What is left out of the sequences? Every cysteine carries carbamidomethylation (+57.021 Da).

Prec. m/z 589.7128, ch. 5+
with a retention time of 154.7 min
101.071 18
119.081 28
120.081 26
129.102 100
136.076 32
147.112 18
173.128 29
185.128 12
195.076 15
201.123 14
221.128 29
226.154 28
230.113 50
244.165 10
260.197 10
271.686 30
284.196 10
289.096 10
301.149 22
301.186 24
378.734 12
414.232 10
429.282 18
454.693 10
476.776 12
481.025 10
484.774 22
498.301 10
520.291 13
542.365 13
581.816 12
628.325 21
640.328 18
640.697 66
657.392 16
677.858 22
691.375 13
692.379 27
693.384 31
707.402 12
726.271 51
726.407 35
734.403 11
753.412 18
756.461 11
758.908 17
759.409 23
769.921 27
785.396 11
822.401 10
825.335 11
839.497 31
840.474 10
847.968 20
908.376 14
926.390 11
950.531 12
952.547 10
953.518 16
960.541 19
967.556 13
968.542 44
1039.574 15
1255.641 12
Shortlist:
1. M[Oxidation]KGDYDVTVPKVEGEIKAPDVDIKGPK - secure
PTMs: oxidation on M1; Precursor error: +0.4 ppm; Intensity explained: 51%; Protein match: Neuroblast differentiation-associated protein AHNAK (AHNAK, Q09666); Protein positions: 1465-1491; Order not shown by the fragments: M1-D6, P10-K11, V12-K17, P19-D20
Peak annotations: 129.102 y1-H2O, 136.076 imm. Y, 147.112 y1, 226.154 y2-H2O, 244.165 y2, 271.686 y5^2+, 301.149 int(KGD), 301.186 y3, 378.734 y7^2+, 414.232 int(KVEG), 429.282 y4, 454.693 b8-H2O^2+, 484.774 y9^2+, 520.291 y10^2+, 542.365 y5, 640.328 int(PKVEGE), 640.697 y18^3+, 657.392 y6, 707.402 y20^3+, 726.271 b6, 756.461 y7, 825.335 b7, 847.968 y16^2+, 908.376 b8-H2O, 926.390 b8, 950.531 y9-H2O, 960.541 y18^2+, 968.542 y9, 1039.574 y10

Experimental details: The sample comes from Homo sapiens. Conditions of this sample: material: cell line; strain: OVCA433. The protease used was trypsin. The experiment used HCD for fragmentation.